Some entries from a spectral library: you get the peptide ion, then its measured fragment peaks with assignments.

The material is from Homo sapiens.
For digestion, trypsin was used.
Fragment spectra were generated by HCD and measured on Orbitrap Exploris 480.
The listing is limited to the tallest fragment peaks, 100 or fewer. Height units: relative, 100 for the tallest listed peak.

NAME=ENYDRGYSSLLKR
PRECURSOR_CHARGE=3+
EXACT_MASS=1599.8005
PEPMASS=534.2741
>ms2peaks
120.081: 16
129.066: 7
129.102: 44
130.087: 6
131.082: 3
136.076: 100 [imm. Y]
147.077: 3
147.113: 10
157.061: 6
158.093: 3 [y1-NH3]
169.133: 12
171.076: 3
173.128: 11 [internal SL-CO]
175.119: 50 [y1]
181.061: 11
183.149: 4
186.124: 4
193.098: 4
197.129: 5
198.088: 4
199.071: 12
199.180: 4
201.123: 7 [internal SL]
203.102: 9
208.653: 5 [y3++]
209.056: 5
216.099: 3 [a2]
226.082: 17 [b2-H2O]
228.451: 6
228.484: 8
231.098: 6
242.186: 3 [internal LK]
244.092: 6 [b2]
251.102: 3 [internal YS]
265.195: 11 [y4++]
279.097: 3 [internal YD]
286.187: 7 [y2-NH3]
303.214: 22 [y2]
308.711: 11 [y5++]
314.146: 3
322.130: 4
349.199: 4
352.226: 7 [y6++]
399.272: 4 [y3-NH3]
416.297: 57 [y3]
418.169: 3
418.231: 3
464.226: 7 [internal RGYS]
479.297: 9
484.204: 3
491.257: 3 [y12+++]
514.259: 3
516.593: 3
522.269: 5
522.593: 7
528.271: 15 [precursor-H2O+++]
529.381: 28 [y4]
531.806: 5 [y9-NH3++]
540.318: 22 [y9++]
569.268: 3
578.364: 7
589.322: 6 [y10-NH3++]
597.832: 26 [y10++]
616.413: 36 [y5]
627.284: 3
660.265: 6
667.427: 3
670.854: 6 [y11-NH3++]
679.363: 68 [y11++]
682.347: 3
684.355: 5
685.433: 4 [y6-H2O]
700.263: 11
703.445: 34 [y6]
717.293: 22 [b6-H2O]
718.283: 7 [b6-NH3]
727.878: 8 [y12-NH3++]
728.370: 4
735.303: 3 [b6]
736.386: 32 [y12++]
741.869: 11
746.349: 4
778.483: 4
852.365: 8
853.357: 6
863.339: 3
870.388: 3
873.394: 3
880.352: 12 [b7-H2O]
923.540: 6
939.399: 3
949.385: 4
950.376: 4
967.386: 8 [b8-H2O]
1026.430: 4
1036.412: 5
1037.389: 6
1054.417: 13 [b9-H2O]
1067.607: 5
1072.445: 3
//
Confidence: 0.99

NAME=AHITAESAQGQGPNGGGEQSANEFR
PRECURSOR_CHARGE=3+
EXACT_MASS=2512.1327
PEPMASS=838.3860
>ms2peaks
127.087: 11 [internal GP-CO]
129.102: 6
147.113: 5
155.082: 6 [internal GP]
159.077: 5 [internal SA]
166.061: 7
169.061: 6
175.119: 26 [y1]
181.108: 12 [a2]
184.108: 5 [internal PN-CO]
186.088: 18 [internal QG]
192.077: 15
200.103: 7 [internal AQ]
209.103: 99 [b2]
212.104: 20 [internal PN]
215.139: 5 [internal IT]
228.458: 22
228.490: 11
241.129: 6
251.150: 5 [internal HI]
269.124: 17 [internal GPN]
287.134: 5 [internal SAQ]
297.120: 7
309.121: 5
322.187: 93 [b3]
326.146: 10 [internal GPNG]
346.668: 6 [b7-H2O++]
366.141: 11
382.189: 16 [b8-H2O++]
391.195: 5 [b8++]
405.225: 10 [b4-H2O]
423.167: 5
423.232: 18 [b4]
433.221: 7 [y3-H2O]
437.176: 6
451.230: 17 [y3]
476.259: 13 [b5-H2O]
477.173: 7
483.739: 7 [b10++]
494.276: 15 [b5]
565.273: 31 [y4]
576.273: 10 [b12++]
623.317: 41 [b6]
636.308: 31 [y5]
664.288: 5
672.802: 7 [y13-H2O++]
673.293: 24 [y13-NH3++]
680.267: 5
681.803: 39 [y13++]
692.337: 29 [b7-H2O]
693.321: 12
701.318: 8
701.802: 19 [y14-NH3++]
702.816: 6
710.332: 60 [b15++]
710.814: 21
711.348: 13
723.341: 73 [y6]
763.374: 38 [b8-H2O]
765.836: 6 [y15-NH3++]
781.382: 37 [b8]
782.396: 13
794.349: 7 [y16-NH3++]
798.411: 9
833.394: 6 [y7-H2O]
834.379: 12 [y7-NH3]
849.371: 6
851.399: 52 [y7]
891.435: 5 [b9-H2O]
909.444: 33 [b9]
943.438: 5
949.452: 5
962.434: 6 [y8-H2O]
963.421: 5 [y8-NH3]
966.459: 23 [b10]
980.447: 18 [y8]
983.471: 12
984.488: 6
1020.437: 5 [y9-NH3]
1037.465: 51 [y9]
1076.495: 5
1077.492: 9 [b11-NH3]
1094.499: 74 [y10]
1096.513: 9
1133.506: 9 [y11-H2O]
1134.500: 16
1135.519: 8
1151.515: 100 [y11]
1230.520: 5
1248.534: 8 [y12-NH3]
1265.552: 28 [y12]
1276.520: 12
1345.579: 14 [y13-NH3]
1362.605: 46 [y13]
1401.600: 5 [y14-H2O]
1402.601: 17 [y14-NH3]
1419.625: 48 [y14]
1570.648: 5
1587.685: 5 [y16-NH3]
1604.693: 8 [y16]
//
Confidence: 0.99

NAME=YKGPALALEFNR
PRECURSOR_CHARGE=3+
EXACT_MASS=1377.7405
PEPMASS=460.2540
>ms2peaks
120.081: 37 [imm. F]
127.087: 5
128.107: 4
129.102: 41
130.086: 10
136.076: 20 [imm. Y]
147.113: 22
155.082: 8
157.133: 19
158.093: 6 [y1-NH3]
169.097: 4
173.128: 100
175.119: 31 [y1]
183.149: 11
185.128: 12
199.181: 4
201.124: 15
209.103: 6
211.144: 8
215.139: 15
225.097: 8
226.119: 12 [internal GPA]
228.449: 5
228.480: 18
231.113: 5
240.134: 5
243.134: 9
245.145: 4
255.108: 6
258.145: 11
259.107: 4
263.167: 4
265.621: 6
272.136: 13 [y2-NH3]
276.155: 10
279.169: 20
279.675: 4
282.181: 12 [internal PAL]
289.161: 11 [y2]
292.169: 4 [b2]
293.168: 4
297.156: 6
301.686: 11
309.191: 5
310.148: 9
311.207: 8
332.693: 7
337.205: 6
339.204: 8 [internal GPAL]
341.697: 8
347.191: 19
354.212: 6 [internal KGPA]
360.705: 4
364.199: 4
382.202: 14
383.223: 5
397.182: 6
402.178: 4
410.238: 7
411.225: 7
419.200: 8 [y3-NH3]
424.729: 6
436.229: 64 [y3]
467.301: 7
473.256: 6
489.281: 4 [a5]
492.251: 8
495.292: 14
504.298: 20
510.264: 8
517.275: 16 [b5]
521.779: 8
522.291: 5
538.329: 5
539.815: 4
546.322: 9
547.255: 14 [y4-H2O]
548.250: 6 [y4-NH3]
557.329: 51
565.271: 96 [y4]
566.266: 20
579.286: 6
582.350: 4
588.313: 12
590.341: 9
597.298: 7
602.366: 5 [a6]
605.339: 5
623.347: 9
630.359: 16 [b6]
670.419: 8
674.370: 4
678.355: 60 [y5]
692.371: 12
693.386: 5
701.398: 31 [b7]
710.386: 7
749.392: 35 [y6]
783.499: 6
870.528: 21
//
Confidence: 0.99